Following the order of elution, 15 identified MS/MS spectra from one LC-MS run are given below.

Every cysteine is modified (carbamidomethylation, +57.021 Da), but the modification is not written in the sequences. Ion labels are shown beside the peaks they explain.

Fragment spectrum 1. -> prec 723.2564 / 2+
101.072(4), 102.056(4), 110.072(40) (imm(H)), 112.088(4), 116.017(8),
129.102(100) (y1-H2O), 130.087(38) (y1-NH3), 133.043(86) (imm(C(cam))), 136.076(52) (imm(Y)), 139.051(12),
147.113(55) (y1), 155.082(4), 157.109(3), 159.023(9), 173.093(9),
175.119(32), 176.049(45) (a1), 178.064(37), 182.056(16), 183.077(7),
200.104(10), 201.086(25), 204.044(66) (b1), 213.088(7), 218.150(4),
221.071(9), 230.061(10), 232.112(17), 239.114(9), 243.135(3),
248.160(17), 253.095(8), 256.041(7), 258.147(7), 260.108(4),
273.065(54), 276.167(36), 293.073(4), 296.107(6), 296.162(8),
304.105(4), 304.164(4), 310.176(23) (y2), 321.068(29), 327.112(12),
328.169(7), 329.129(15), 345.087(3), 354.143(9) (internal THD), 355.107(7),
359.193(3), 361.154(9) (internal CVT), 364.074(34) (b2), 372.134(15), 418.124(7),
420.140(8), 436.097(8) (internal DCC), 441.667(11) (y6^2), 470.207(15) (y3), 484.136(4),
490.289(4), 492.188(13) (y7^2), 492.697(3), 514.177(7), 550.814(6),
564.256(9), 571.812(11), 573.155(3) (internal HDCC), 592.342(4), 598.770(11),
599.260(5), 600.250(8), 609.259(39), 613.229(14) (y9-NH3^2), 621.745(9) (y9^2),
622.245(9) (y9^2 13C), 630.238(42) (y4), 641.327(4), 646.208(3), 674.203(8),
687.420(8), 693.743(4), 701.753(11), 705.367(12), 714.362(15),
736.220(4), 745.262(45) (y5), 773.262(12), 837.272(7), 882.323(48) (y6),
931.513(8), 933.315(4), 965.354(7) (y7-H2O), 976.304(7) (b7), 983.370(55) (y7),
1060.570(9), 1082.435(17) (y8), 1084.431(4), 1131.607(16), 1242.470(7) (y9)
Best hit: [Carbamyl]-CCVTHDCCYK, probability 0.99
Bond coverage: 9 of 9

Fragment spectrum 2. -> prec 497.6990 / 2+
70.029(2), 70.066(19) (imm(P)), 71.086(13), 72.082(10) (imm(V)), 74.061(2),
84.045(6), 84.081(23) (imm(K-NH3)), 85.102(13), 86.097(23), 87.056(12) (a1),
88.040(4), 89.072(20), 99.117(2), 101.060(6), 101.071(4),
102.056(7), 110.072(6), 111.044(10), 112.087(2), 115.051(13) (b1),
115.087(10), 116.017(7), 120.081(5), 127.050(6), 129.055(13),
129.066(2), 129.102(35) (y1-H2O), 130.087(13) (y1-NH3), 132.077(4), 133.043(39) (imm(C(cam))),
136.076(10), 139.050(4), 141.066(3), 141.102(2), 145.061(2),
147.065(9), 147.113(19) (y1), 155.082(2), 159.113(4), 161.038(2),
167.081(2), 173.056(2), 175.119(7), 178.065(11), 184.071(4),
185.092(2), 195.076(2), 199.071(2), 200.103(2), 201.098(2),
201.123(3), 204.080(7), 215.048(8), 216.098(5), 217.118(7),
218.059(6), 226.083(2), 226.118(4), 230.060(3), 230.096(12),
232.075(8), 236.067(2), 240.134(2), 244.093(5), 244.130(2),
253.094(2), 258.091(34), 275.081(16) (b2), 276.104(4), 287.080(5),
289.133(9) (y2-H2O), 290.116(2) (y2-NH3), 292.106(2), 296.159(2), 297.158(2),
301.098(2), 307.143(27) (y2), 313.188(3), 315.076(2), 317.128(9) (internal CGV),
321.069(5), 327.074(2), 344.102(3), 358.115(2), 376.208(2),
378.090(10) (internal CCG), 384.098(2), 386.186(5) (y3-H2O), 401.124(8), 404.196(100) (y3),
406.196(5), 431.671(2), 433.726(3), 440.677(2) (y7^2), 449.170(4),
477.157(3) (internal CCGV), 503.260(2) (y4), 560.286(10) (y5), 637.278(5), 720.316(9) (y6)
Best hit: [Carbamyl]-ACCGVPCK, probability 0.99
Bond coverage: 7 of 7

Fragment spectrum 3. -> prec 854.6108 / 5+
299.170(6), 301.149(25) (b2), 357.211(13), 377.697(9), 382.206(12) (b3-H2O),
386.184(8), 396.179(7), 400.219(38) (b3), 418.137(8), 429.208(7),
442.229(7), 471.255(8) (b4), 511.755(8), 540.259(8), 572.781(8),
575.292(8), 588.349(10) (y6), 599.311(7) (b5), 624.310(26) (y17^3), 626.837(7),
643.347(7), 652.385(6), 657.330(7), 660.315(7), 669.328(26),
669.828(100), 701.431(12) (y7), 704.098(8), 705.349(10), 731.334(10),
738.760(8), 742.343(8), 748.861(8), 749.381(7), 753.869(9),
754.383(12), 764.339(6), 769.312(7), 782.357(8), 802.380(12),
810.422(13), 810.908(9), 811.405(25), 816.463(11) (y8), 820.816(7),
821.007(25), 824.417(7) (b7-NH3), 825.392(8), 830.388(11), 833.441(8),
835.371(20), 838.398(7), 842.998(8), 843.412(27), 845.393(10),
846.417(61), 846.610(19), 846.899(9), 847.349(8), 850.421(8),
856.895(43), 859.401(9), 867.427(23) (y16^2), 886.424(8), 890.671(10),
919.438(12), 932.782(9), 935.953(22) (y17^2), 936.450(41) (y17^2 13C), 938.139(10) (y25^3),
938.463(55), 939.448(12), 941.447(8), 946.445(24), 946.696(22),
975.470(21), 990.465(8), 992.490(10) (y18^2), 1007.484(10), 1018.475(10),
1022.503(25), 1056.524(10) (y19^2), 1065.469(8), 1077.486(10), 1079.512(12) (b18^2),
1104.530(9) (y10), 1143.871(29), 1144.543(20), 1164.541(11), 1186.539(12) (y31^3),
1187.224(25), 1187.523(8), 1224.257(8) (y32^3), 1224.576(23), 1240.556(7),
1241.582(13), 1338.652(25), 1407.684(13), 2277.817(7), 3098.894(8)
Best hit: [Carbamyl]-EKVAQLEAQCQEPCKDTVQIHDITGKDCQDIANKGAK, probability 0.90
Bond coverage: 14 of 36

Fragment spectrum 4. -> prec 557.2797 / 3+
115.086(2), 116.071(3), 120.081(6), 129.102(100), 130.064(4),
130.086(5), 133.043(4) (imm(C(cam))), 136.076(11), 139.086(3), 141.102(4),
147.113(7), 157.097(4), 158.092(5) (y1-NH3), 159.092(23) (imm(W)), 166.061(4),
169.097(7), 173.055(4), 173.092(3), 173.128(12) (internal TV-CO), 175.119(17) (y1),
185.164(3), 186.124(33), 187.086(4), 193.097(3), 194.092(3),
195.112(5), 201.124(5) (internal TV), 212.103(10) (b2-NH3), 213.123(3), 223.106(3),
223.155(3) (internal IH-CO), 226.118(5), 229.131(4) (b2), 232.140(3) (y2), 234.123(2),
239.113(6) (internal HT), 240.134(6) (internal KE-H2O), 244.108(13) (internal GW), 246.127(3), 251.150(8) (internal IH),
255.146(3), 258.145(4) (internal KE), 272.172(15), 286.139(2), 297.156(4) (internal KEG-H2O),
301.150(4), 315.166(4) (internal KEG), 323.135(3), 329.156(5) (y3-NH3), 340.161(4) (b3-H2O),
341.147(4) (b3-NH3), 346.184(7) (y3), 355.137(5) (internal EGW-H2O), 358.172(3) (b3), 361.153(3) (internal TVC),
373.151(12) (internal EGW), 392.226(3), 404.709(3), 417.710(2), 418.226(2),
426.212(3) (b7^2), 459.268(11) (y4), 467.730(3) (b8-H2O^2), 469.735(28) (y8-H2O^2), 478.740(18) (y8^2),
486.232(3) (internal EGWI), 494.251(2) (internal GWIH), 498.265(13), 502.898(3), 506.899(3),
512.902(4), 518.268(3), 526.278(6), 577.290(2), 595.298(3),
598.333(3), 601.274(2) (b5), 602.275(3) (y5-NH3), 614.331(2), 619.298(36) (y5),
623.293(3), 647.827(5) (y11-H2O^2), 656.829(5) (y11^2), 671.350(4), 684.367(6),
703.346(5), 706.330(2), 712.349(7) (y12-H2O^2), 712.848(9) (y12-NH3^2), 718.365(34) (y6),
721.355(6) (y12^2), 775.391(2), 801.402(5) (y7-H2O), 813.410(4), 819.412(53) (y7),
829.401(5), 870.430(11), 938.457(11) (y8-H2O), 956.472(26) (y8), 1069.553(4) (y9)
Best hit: [Carbamyl]-GKEGWIHTVCINGR, probability 0.99
Bond coverage: 11 of 13

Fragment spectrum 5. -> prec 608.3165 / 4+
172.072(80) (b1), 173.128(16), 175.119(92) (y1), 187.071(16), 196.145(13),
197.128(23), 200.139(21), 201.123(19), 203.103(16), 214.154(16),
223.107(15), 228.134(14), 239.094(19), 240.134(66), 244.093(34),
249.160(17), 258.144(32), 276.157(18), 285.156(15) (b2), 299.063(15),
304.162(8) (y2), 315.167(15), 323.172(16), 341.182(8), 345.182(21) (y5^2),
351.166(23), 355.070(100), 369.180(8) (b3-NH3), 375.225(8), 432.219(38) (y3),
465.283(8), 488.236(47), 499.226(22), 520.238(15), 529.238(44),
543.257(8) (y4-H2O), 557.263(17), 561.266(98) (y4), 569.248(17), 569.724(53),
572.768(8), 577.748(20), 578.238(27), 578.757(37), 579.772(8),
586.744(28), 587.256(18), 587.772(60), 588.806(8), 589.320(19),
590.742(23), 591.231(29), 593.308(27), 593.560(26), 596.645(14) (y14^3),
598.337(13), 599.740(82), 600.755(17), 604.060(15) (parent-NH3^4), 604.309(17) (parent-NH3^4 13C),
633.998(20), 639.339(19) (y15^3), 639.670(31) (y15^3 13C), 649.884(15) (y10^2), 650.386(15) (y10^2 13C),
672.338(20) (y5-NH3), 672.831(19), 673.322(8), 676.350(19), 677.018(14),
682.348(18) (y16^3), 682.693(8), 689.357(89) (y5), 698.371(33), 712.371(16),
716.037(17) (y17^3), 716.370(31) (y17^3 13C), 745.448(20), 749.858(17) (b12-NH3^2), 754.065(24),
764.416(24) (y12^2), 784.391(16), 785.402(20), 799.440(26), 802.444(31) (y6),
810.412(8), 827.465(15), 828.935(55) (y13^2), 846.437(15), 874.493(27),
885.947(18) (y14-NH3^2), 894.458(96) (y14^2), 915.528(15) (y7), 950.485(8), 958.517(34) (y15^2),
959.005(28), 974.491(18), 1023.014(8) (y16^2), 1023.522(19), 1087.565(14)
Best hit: [Carbamyl]-QLTEKMENDRVQLLKEQER, probability 0.99
Bond coverage: 15 of 18

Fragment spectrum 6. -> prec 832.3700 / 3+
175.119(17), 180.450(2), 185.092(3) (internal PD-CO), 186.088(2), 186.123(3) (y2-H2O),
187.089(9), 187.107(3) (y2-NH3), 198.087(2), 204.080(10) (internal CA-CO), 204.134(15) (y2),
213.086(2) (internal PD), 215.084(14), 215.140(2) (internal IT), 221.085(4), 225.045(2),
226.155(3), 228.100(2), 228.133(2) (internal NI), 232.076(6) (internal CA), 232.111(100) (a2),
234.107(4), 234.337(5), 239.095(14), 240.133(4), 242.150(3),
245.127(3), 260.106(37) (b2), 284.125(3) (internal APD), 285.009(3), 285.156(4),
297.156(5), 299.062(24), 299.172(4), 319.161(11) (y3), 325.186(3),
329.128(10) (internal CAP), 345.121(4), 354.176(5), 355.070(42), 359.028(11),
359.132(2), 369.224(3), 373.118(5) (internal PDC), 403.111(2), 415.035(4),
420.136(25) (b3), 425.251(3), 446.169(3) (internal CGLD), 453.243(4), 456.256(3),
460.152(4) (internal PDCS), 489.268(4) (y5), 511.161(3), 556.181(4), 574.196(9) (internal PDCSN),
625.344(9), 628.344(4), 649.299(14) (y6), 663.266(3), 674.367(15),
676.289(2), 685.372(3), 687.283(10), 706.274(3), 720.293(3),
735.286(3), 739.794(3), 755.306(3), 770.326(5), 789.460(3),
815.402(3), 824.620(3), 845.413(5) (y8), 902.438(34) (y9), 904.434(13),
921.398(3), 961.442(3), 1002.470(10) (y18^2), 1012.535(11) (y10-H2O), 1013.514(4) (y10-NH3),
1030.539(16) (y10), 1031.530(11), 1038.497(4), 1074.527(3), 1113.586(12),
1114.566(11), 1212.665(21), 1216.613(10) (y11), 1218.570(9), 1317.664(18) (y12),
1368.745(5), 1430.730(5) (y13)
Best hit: CVCAPDCSNITWKGPVCGLDGK isolated at M+1, probability 0.90
Bond coverage: 13 of 21

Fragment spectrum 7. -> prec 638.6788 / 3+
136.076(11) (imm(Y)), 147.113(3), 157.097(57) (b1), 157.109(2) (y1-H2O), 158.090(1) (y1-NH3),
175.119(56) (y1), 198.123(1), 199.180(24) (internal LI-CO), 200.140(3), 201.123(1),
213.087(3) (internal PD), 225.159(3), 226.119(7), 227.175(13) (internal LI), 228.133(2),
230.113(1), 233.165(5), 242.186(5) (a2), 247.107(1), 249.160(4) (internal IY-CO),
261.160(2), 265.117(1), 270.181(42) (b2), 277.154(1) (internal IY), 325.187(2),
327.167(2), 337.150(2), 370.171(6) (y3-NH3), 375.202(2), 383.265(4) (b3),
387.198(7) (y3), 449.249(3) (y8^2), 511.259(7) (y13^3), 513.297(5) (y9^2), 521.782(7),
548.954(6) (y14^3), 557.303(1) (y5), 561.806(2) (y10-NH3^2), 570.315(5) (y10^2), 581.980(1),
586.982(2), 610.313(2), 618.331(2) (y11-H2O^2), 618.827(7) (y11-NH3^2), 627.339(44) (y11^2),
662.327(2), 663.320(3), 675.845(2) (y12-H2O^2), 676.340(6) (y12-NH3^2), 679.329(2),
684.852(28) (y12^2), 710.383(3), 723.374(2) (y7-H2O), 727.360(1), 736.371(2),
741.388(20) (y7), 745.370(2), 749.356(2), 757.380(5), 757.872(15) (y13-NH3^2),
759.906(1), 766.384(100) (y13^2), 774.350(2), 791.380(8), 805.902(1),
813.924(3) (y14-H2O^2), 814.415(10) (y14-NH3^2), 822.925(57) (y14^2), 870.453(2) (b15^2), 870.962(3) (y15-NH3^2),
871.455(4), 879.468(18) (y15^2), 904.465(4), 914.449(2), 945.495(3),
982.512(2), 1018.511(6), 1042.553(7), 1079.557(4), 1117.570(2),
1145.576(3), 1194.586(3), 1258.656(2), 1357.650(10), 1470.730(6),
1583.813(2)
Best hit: [Carbamyl]-LLIYDNNKRPSGIPDR, probability 0.99
Bond coverage: 12 of 15

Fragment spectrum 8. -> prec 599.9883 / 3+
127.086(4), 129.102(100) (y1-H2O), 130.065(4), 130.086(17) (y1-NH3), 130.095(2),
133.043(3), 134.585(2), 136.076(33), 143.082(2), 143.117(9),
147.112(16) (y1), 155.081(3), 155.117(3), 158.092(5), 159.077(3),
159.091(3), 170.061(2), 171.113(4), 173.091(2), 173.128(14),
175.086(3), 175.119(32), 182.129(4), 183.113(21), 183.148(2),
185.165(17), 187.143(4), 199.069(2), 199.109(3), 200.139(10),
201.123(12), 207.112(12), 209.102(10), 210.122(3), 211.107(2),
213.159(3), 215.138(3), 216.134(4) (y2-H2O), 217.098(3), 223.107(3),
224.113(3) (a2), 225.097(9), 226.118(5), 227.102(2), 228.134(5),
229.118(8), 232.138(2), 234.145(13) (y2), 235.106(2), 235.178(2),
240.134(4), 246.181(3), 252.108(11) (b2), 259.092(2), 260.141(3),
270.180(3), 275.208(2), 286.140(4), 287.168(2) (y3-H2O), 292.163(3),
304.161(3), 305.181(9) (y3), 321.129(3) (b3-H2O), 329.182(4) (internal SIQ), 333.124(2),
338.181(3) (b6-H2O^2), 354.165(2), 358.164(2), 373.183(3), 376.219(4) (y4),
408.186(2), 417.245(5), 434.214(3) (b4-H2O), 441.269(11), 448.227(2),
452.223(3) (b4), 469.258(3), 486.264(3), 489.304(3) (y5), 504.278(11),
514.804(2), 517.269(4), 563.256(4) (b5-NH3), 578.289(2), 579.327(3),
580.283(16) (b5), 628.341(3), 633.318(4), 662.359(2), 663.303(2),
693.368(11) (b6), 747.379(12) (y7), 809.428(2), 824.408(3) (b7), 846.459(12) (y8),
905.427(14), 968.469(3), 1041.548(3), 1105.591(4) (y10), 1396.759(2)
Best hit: [Carbamyl]-AHSIQIMKVEEIAASK, probability 0.99
Bond coverage: 12 of 15

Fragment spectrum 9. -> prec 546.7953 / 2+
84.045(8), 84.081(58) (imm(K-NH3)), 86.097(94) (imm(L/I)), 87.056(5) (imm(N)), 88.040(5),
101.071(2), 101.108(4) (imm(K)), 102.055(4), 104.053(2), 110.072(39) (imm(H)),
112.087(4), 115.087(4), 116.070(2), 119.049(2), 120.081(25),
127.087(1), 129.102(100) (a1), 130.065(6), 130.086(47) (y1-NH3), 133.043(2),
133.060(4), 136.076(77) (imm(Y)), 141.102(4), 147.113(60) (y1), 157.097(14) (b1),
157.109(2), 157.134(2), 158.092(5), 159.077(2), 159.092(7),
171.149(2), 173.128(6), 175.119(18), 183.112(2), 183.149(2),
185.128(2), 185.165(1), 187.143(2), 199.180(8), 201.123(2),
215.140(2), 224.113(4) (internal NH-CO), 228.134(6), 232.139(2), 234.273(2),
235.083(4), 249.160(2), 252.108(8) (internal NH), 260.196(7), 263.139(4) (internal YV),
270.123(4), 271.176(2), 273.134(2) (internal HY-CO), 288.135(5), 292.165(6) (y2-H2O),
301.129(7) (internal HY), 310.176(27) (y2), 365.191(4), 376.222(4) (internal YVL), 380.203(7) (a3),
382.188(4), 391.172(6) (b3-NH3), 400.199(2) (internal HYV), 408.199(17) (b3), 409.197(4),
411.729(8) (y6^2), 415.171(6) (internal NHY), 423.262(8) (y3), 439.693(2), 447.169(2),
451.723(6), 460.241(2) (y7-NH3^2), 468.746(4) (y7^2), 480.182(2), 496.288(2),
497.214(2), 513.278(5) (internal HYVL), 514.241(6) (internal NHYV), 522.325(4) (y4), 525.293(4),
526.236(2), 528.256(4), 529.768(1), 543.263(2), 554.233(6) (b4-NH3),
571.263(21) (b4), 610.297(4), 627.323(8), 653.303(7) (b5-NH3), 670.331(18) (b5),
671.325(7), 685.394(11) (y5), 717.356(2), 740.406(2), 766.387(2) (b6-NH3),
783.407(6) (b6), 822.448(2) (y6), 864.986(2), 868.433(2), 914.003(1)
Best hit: [Carbamyl]-LNHYVLYK, probability 0.99
Bond coverage: 7 of 7

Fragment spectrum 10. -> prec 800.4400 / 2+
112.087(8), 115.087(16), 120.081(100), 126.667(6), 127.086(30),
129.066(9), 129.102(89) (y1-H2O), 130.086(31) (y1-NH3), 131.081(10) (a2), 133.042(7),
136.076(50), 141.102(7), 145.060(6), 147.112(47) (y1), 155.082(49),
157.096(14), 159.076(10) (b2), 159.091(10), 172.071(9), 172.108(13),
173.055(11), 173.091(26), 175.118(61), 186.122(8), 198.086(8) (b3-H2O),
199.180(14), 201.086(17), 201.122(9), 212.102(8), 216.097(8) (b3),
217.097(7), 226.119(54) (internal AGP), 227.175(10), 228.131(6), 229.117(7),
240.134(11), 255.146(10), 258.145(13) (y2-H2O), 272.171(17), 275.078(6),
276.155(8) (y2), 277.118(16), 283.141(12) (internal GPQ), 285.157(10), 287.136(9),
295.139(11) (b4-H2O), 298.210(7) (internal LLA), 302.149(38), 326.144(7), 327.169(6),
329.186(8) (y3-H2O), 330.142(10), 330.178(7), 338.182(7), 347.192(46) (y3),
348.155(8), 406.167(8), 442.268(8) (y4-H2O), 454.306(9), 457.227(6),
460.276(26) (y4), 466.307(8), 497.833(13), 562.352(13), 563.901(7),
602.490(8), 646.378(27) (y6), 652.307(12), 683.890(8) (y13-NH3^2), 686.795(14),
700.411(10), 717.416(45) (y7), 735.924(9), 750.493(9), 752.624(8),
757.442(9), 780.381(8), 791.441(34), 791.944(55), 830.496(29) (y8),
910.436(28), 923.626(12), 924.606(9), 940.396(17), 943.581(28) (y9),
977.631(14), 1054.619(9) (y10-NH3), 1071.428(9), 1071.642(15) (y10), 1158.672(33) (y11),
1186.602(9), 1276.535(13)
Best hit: SAGPQSQLLASVIAEK isolated at M+1, probability 0.90
Bond coverage: 12 of 15

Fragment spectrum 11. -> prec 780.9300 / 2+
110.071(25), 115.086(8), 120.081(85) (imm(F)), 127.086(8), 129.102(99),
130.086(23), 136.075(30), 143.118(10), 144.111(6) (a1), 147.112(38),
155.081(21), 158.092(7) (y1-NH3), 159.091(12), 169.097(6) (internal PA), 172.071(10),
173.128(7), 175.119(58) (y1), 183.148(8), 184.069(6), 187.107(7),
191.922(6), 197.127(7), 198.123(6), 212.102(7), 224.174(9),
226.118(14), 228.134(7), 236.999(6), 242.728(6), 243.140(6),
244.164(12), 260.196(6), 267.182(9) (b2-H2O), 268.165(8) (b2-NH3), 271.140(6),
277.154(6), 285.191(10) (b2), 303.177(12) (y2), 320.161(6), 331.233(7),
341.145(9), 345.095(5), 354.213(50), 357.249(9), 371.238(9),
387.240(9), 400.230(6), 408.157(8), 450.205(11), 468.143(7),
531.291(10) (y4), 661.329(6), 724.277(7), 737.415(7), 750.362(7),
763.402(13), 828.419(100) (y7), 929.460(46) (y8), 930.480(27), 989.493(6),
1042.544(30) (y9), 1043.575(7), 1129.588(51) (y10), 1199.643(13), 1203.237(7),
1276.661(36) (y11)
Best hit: [Carbamyl]-KLFSLTPAEVEQR, probability 0.90
Bond coverage: 8 of 12

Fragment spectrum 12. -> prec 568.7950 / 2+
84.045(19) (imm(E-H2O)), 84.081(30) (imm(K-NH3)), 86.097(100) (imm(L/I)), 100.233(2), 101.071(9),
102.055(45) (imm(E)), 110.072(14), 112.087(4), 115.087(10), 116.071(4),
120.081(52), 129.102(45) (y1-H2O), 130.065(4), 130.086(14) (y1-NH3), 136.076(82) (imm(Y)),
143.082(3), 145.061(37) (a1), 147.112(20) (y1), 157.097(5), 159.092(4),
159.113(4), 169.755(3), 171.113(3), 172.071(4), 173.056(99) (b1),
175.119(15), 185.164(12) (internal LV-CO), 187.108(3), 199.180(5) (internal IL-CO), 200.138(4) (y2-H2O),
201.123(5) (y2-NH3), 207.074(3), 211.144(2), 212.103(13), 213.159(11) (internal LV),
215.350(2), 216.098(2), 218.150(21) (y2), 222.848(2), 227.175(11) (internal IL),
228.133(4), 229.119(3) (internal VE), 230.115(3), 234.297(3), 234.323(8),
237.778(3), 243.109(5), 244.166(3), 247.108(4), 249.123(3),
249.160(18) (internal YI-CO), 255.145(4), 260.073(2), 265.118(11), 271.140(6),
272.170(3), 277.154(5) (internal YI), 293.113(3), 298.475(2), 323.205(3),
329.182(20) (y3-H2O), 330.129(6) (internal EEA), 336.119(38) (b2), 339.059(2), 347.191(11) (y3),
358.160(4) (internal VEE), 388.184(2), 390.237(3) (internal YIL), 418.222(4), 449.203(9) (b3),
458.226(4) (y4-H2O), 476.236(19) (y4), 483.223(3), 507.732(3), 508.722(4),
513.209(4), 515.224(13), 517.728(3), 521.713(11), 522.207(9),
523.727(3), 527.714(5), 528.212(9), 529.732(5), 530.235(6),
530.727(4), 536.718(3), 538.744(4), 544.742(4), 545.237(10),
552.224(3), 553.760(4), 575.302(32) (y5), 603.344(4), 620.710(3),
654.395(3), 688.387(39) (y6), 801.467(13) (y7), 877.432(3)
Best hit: [Carbamyl]-EYILVEEAK, probability 0.99
Bond coverage: 8 of 8

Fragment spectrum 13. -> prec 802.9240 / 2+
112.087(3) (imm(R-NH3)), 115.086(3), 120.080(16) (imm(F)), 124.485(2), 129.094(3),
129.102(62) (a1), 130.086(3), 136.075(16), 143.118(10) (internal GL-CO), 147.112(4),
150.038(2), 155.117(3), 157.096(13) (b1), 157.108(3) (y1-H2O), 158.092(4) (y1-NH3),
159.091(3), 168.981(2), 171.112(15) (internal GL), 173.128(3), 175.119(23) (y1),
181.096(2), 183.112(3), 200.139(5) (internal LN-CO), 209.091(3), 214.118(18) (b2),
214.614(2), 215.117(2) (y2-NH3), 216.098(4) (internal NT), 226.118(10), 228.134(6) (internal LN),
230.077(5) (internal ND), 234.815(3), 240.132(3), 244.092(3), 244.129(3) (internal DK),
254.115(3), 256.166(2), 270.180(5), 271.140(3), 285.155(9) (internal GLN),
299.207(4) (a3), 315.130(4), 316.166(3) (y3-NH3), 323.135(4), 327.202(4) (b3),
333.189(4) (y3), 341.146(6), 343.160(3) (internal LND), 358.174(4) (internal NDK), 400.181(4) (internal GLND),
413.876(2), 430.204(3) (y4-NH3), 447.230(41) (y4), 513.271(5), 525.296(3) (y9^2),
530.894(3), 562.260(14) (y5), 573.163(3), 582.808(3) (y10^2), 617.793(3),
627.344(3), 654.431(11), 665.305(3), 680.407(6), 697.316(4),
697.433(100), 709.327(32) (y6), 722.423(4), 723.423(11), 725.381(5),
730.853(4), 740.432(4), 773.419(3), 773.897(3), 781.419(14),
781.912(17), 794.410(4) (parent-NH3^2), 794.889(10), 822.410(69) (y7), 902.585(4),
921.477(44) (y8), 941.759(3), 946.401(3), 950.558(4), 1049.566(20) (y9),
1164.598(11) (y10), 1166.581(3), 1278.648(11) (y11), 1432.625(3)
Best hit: [Carbamyl]-LGLNDKVLFDNTGR, probability 0.99
Bond coverage: 12 of 13

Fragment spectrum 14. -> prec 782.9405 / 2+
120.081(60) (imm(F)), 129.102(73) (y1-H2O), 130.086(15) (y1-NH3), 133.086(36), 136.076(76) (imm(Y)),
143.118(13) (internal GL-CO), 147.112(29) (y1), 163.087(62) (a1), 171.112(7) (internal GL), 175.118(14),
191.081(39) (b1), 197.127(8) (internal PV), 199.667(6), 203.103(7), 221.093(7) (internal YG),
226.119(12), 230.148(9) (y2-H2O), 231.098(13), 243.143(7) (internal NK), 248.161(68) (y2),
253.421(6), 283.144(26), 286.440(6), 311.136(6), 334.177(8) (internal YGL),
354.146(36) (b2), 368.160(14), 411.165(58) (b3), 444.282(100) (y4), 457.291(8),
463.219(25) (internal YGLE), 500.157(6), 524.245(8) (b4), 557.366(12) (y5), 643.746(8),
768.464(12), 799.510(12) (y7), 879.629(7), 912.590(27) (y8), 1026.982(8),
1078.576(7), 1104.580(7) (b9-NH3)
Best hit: [Carbamyl]-FYGLEINKLPVTK, probability 0.99
Bond coverage: 10 of 12

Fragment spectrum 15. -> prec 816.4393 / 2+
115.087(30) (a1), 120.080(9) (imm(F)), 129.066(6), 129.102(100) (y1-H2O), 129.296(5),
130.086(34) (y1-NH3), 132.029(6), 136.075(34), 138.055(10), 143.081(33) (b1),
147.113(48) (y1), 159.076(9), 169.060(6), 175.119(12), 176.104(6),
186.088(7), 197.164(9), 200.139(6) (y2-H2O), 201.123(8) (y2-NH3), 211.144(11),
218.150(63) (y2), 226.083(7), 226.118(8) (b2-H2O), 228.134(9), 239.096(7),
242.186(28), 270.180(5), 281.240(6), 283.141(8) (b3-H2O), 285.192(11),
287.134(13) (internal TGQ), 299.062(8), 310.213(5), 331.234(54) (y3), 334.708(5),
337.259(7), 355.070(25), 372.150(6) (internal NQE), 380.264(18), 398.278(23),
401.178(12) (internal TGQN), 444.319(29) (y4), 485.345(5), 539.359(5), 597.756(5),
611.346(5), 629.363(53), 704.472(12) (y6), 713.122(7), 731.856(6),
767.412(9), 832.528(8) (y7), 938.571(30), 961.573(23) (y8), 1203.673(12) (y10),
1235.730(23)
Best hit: [Carbamyl]-VTGQNQEQFLLLAK, probability 0.99
Bond coverage: 9 of 13

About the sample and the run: Derived from Homo sapiens. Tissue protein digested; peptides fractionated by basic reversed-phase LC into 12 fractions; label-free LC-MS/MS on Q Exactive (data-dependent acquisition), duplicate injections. Conditions of this sample: material: lung tissue; clinical group: lung squamous cell carcinoma tumor; method: label-free LC-MS/MS, Q Exactive, basic reversed-phase fractionation; fraction: bRPLC fraction 11. Digestion enzyme: trypsin. Peptide fragmentation: HCD.